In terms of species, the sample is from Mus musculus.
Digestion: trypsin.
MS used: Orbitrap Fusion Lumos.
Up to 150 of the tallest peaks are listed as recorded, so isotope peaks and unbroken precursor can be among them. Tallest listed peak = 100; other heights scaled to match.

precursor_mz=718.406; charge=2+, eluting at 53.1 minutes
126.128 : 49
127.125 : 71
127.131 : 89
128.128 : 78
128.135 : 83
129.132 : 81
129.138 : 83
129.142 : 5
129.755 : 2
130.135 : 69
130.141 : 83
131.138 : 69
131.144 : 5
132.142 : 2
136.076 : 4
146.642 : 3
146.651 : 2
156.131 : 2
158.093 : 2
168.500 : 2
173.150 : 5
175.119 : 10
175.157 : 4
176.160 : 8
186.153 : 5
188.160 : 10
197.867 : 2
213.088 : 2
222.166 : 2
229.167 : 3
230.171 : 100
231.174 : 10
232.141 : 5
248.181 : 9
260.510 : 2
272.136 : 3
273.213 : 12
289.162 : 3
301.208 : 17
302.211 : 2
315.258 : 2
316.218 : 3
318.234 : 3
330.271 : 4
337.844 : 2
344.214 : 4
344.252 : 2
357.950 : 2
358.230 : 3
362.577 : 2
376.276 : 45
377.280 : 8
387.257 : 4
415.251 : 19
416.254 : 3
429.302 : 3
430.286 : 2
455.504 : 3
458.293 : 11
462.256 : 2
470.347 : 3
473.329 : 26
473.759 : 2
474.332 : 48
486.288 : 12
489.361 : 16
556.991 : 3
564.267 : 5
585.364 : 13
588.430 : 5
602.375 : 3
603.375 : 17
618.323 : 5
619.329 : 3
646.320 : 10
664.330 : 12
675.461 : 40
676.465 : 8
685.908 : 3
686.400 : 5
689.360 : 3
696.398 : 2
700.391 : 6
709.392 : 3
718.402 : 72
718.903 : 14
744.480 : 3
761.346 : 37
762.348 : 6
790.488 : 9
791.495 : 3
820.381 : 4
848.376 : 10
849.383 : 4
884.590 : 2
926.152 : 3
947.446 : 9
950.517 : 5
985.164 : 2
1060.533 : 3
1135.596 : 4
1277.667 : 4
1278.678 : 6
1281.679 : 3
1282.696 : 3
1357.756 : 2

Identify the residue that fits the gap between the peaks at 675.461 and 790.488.
The gap comes to 115.027. The residue that fits is asparagine (N) with deamidation, residue mass 115.027.

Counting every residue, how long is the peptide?
9 residues long.

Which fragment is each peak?
376.276 y1 +K[TMT6plex], 489.361 y2 +I, 588.430 y3 +V, 675.461 y4 +S, 790.488 y5 +N[Deamidated], 950.517 y6 +C[Carbamidomethyl], 1135.596 y8 +NA, 301.208 b1 +[TMT6plex]-A, 415.251 b2 +N, 486.288 b3 +A, 646.320 b4 +C[Carbamidomethyl], 761.346 b5 +N[Deamidated], 848.376 b6 +S, 947.446 b7 +V, 1060.533 b8 +I, 273.213 a1, 387.257 a2, 458.293 a3, 618.323 a4, 820.381 a6, 709.392 prec-H2O^2, 718.402 prec^2, 230.171 tag ion, 126.128 tag reporter, 127.125 tag reporter, 127.131 tag reporter, 128.128 tag reporter, 128.135 tag reporter, 129.132 tag reporter, 129.138 tag reporter, 129.142 tag reporter, 130.135 tag reporter, 130.141 tag reporter, 131.138 tag reporter, 131.144 tag reporter, 132.142 tag reporter isotope, 231.174 tag ion isotope, 302.211 b1 isotope, 377.280 y1 isotope, 416.254 b2 isotope, 619.329 a4 isotope, 676.465 y4 isotope, 718.903 prec^2 isotope, 762.348 b5 isotope, 791.495 y5 isotope, 849.383 b6 isotope

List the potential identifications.
[TMT6plex]-ANAC[Carbamidomethyl]N[Deamidated]SVIK[TMT6plex] 99%

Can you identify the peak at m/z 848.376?
At m/z 848.376 the ion is b6, which denotes the first 6 residues (ANACNS), charge 1+.

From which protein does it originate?
Sarcoplasmic/endoplasmic reticulum calcium ATPase 2 (Atp2a2, O55143), residues 468 to 476.

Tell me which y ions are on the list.
y1, y2, y3, y4, y5, y6 and y8.

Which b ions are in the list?
b1, b2, b3, b4, b5, b6, b7 and b8.